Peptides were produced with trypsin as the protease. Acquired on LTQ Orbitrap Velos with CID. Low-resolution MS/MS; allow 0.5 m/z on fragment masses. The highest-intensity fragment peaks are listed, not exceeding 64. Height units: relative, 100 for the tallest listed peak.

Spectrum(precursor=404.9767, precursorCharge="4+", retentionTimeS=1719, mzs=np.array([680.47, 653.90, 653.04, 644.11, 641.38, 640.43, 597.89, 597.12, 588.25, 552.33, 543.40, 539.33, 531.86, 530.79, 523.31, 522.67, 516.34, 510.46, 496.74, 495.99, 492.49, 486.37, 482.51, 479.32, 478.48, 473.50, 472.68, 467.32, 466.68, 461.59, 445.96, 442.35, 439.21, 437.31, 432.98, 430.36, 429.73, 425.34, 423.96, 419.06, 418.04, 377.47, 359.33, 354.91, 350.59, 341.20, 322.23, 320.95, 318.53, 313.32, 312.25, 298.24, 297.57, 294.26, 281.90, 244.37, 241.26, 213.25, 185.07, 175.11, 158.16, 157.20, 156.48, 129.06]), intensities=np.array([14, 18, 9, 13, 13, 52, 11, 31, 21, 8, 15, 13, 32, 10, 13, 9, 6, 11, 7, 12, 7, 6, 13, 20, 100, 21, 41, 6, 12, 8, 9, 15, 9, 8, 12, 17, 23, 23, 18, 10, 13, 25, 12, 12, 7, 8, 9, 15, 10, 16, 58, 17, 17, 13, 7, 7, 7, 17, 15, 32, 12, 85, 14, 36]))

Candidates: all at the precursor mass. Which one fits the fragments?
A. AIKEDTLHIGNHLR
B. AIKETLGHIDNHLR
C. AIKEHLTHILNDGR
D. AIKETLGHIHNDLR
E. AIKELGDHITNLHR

The answer is E, AIKELGDHITNLHR.

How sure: 0.99
Fragment annotation: y12+++ 478.48; y2 312.25; y5 640.43; y1 175.11; y9++ 531.86; b11++ 597.12; y6++ 377.47; y3 425.34; b4 442.35; y5 isotope 641.38; y4 539.33; y2-H2O 294.26; b8++ 432.98; y7++ 445.96; y11++ 653.04; y13+++ 516.34